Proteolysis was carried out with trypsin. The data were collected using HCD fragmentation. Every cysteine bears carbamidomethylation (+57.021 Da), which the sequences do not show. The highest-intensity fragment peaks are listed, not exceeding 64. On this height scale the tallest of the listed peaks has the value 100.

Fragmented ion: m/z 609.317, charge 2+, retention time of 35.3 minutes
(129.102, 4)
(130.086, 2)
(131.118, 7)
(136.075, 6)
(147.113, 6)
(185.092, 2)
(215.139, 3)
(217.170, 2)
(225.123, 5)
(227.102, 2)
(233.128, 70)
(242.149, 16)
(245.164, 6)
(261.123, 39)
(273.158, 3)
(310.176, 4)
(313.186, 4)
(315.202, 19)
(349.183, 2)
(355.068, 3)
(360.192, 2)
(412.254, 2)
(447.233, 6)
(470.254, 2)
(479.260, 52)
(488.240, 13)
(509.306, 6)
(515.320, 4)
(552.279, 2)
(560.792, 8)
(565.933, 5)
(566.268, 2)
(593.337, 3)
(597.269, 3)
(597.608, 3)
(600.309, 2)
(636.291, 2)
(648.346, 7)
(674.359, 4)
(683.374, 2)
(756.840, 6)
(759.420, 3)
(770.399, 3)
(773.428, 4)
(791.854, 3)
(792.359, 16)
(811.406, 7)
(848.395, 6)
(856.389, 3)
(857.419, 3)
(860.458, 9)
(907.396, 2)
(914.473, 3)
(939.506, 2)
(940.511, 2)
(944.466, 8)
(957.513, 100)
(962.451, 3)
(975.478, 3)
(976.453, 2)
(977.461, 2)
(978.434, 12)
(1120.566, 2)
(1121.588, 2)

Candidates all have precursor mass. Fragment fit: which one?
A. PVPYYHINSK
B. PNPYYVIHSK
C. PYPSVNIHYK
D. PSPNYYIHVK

Best fit: C
The matched b and y ions number 3 for A, 3 for B, 11 for C and 4 for D.

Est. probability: 0.99
Fragment assignments: y1-18 129.10, y1-17 130.09, imm. Y 136.08, y1 147.11, internal-PS 185.09, a2 233.13, b2 261.12, y2 310.18, y3 447.23, y8-18(2+) 470.25, y8(2+) 479.26, y9-17(2+) 552.28, y9(2+) 560.79, prec-18(2+) 600.31, internal-PSVNIH 648.35, y5 674.36, y6 773.43, y7 860.46, y8-18 939.51, y8-18 iso1 940.51, y8 957.51, y9 1120.57